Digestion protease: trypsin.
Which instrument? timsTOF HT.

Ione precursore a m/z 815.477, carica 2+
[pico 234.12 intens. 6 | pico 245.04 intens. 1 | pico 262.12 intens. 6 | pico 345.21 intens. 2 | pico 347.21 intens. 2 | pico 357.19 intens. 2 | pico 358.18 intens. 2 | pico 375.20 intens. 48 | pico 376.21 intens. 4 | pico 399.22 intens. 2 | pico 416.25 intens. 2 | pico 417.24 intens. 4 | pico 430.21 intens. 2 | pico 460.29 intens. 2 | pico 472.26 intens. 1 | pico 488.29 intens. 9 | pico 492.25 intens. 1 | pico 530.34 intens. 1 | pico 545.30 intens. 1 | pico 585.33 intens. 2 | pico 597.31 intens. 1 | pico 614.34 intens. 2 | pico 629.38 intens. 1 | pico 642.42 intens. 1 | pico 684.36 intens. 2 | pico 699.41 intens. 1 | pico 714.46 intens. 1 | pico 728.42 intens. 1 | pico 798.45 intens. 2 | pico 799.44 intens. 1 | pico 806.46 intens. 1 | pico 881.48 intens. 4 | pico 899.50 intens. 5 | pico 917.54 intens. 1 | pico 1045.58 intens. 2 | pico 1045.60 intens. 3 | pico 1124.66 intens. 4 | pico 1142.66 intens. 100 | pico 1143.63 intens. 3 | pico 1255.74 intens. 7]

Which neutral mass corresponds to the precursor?
Mass (neutral) 1628.939 Da, computed as (m/z − 1.00728) × 2.

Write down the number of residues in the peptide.
15 residues in total.

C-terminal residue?
Lysine, symbol K.

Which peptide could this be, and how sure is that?
NFLIPQGFALLATPK (99%)

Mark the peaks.
1142.66 is y11 | 375.20 is b3 | 488.29 is b4 | 1255.74 is y12 | 234.12 is a2 | 262.12 is b2 | 1124.66 is y11-H2O | 1045.60 is y10 | 358.18 is b3-NH3 | 416.25 is y4 | 460.29 is a4 | 357.19 is b3-H2O | 585.33 is b5 | 345.21 is y3 | 347.21 is a3 | 399.22 is y4-NH3 | 642.42 is y6 | 917.54 is y9 | 806.46 is precursor-H2O++

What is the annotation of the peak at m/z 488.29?
The peak at m/z 488.29 is assigned to b4, which represents the first 4 residues (NFLI), charge 1+.

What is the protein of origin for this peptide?
Large ribosomal subunit protein bL9 (rplI, A0A3M7TH05), residues 28 to 42.